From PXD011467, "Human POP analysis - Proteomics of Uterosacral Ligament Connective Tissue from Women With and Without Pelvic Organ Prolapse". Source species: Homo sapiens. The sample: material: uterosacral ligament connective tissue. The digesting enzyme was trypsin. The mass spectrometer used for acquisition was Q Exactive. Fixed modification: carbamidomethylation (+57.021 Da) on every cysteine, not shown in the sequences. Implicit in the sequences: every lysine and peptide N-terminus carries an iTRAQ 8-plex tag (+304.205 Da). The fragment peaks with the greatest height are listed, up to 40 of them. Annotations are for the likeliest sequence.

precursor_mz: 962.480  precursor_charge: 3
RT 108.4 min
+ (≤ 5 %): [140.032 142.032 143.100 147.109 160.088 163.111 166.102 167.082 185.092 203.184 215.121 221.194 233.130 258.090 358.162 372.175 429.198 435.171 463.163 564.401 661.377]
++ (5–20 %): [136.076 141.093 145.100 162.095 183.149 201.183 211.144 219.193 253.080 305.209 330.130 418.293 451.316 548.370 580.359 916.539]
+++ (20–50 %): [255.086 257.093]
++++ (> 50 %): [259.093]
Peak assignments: 661.377 b3, 916.539 b6, 136.076 imm(Y)
Peptide candidates:
1) VEQIAAIAQELNELDYYDSPSVN [0.55]
Measured neutral mass: 2884.418 Da